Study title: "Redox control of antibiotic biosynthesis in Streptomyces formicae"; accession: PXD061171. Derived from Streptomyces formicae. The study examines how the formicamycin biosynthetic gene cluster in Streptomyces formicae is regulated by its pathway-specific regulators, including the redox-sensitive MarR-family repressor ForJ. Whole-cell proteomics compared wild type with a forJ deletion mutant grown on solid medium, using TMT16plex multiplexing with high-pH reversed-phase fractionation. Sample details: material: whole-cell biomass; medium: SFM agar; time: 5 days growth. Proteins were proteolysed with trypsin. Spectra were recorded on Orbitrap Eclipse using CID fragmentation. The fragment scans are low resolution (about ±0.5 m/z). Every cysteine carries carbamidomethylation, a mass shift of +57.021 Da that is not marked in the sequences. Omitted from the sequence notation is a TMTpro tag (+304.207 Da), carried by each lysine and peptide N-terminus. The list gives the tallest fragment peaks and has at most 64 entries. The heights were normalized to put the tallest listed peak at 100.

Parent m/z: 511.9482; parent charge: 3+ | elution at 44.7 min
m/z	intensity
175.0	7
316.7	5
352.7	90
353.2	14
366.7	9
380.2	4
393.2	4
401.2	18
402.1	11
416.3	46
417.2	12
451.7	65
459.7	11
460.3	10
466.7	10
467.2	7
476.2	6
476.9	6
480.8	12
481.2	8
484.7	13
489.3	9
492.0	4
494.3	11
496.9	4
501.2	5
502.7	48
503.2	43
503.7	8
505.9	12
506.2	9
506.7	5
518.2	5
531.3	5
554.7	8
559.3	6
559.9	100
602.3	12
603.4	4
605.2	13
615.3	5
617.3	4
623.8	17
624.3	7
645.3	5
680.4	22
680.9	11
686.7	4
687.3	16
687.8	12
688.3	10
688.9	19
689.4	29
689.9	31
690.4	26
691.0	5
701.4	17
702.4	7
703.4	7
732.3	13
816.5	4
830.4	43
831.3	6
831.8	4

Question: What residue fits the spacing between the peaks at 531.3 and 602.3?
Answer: It works out to 71.0, which fits alanine (A) (residue mass 71.0).

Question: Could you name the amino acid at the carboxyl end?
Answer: It is arginine (R).

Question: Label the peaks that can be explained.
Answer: 175.0 is y1; 416.3 is y3; 531.3 is y4; 602.3 is y5; 701.4 is y6; 830.4 is y7; 518.2 is b2; 352.7 is b4^2+; 466.7 is b6^2+; 502.7 is b7^2+; 559.9 is b8^2+; 623.8 is b9^2+; 680.4 is b10^2+; 501.2 is b2-NH3; 687.3 is b4-NH3; 506.2 is prec-H2O^3+; 603.4 is y5 isotope; 702.4 is y6 isotope; 831.3 is y7 isotope

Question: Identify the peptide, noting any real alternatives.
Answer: RGADEVADQLR
Match confidence: very high

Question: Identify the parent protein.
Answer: Agmatinase (speB, A0ABY3WT30), residues 219 to 229 (other genes whose proteins hold it: 1).